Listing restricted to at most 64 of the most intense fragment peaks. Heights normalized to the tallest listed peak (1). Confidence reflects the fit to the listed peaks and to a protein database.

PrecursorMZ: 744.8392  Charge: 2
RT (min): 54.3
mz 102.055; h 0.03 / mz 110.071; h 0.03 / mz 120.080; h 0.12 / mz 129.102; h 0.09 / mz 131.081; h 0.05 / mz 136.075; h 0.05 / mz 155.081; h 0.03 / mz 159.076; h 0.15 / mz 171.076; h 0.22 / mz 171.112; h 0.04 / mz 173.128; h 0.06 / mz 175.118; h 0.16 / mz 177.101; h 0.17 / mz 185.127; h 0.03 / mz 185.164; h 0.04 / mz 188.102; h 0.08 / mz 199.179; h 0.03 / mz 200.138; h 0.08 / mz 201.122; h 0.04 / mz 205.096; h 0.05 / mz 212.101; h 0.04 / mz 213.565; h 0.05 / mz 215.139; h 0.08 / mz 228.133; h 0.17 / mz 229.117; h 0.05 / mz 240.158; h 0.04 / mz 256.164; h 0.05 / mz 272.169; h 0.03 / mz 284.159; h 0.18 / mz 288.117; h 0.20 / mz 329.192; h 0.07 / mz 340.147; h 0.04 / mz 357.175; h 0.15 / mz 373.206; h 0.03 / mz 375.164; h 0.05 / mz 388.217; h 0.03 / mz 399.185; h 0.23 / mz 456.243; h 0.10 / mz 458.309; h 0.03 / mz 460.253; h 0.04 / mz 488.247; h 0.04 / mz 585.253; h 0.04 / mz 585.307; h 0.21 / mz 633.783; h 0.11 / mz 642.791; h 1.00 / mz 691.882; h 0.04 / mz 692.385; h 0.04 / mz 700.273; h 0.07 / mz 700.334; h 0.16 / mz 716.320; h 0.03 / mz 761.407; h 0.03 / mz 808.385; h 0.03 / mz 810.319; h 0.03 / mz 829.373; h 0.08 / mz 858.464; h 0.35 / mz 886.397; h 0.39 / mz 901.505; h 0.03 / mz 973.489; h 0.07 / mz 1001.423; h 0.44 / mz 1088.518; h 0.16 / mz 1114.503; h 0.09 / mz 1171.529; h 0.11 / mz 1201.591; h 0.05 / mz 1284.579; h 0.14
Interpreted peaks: 175.118 is y1 +R | 272.169 is y2 +P | 329.192 is y3 +G | 585.307 is y6 +GAQ | 700.334 is y7 +D | 829.373 is y8 +E | 886.397 is y9 +G | 1001.423 is y10 +D | 1114.503 is y11 +L | 1171.529 is y12 +G | 1284.579 is y13 +P[+15.9949] | 642.791 is y13++ | 716.320 is y14++ +F | 205.096 is b2 +GF | 375.164 is b4 +P[+15.9949]G | 488.247 is b5 +L | 633.783 is y13-H2O++ | 177.101 is a2 | 460.253 is a5 | 155.081 is internal GP | 171.076 is internal P[+15.9949]G | 171.112 is internal GL | 201.122 is internal LD-CO | 229.117 is internal LD | 284.159 is internal P[+15.9949]GL | 399.185 is internal P[+15.9949]GLD | 102.055 is E immonium | 120.080 is F immonium
First choice: GFP[+15.9949]GLDGEDGAQGPR 90%
Mods: oxidation on P3
Molecular formula: C62H93N19O24
Error: -0.2 ppm
Explained intensity: 62%
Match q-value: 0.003
Protein match: Collagen alpha-1(XXVII) chain B (col27a1b, A0A2B4SXQ8)
Protein positions: 783-797
Species: Stylophora pistillata
Order not fixed by the main ion series: G10-Q12

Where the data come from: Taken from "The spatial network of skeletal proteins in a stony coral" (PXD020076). Biological source: Stylophora pistillata. Sample details: material: skeleton (cleaned skeletal powder); treatment: BS3 cross-linking; extract: EDTA-insoluble skeletal organic matrix. The digestion used trypsin. For these measurements the instrument was Q Exactive HF.